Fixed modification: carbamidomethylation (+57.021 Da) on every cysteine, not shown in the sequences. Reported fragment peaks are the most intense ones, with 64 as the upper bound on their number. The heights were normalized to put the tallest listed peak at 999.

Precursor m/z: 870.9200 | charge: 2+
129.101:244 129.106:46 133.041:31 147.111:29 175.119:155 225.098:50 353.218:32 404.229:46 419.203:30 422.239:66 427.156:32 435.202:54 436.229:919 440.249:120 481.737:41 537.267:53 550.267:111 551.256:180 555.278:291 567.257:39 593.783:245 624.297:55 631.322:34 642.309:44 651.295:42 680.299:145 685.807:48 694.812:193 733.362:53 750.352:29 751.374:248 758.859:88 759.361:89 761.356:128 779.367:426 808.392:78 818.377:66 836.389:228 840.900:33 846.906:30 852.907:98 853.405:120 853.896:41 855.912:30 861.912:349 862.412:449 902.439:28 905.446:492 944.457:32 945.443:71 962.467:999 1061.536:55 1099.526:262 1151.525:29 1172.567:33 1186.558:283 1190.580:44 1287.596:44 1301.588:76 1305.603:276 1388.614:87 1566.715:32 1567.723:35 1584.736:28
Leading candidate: (-17.03)-QLKSDSHGPKEDGGFR
Confidence: 99%
Modifications: cyclisation to pyroglutamate on the N-terminus; Molecular formula: C74H113N23O26; Share of listed intensity explained: 89%; Bonds covered: 12 of 15; Source protein: Cytoskeleton-associated protein 4 (CKAP4, Q07065); Observed mass: 1739.825 Da
Marked peaks: 175.119 y1 +R, 436.229 y4 +GGF, 551.256 y5 +D, 680.299 y6 +E, 808.392 y7 +K, 905.446 y8 +P, 962.467 y9 +G, 481.737 y9 2+, 1099.526 y10 +H, 550.267 y10 2+, 1186.558 y11 +S, 593.783 y11 2+, 1301.588 y12 +D, 651.295 y12 2+, 1388.614 y13 +S, 694.812 y13 2+, 758.859 y14 2+ +K, 353.218 b3 +(-17.03)-QLK, 440.249 b4 +S, 555.278 b5 +D, 642.309 b6 +S, 779.367 b7 +H, 836.389 b8 +G, 1061.536 b10 +PK, 1190.580 b11 +E, 1305.603 b12 +D, 1566.715 b15 +GGF, 419.203 y4-NH3, 944.457 y9-H2O, 945.443 y9-NH3, 685.807 y13-H2O 2+, 750.352 y14-NH3 2+, 422.239 b4-H2O, 537.267 b5-H2O, 624.297 b6-H2O, 761.356 b7-H2O, 818.377 b8-H2O, 1172.567 b11-H2O, 1287.596 b12-H2O, 751.374 a7, 861.912 precursor-H2O 2+, 862.412 precursor-NH3 2+, 225.098 int SH, 427.156 int SDSH, 759.361 y14 2+ M+1, 1567.723 b15 M+1

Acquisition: Organism(s): Homo sapiens. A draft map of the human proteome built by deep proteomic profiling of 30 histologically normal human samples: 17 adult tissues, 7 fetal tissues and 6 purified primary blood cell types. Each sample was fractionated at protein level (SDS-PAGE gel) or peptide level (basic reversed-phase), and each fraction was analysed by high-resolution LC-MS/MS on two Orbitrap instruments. Experimental condition: clinical group: histologically normal; time: fetal; material: liver; extract: basic reversed-phase peptide fractionation; method: basic reversed-phase fractionation, LTQ Orbitrap Elite; fraction: 07. The protein sample was treated with trypsin for digestion. Acquired with HCD fragmentation.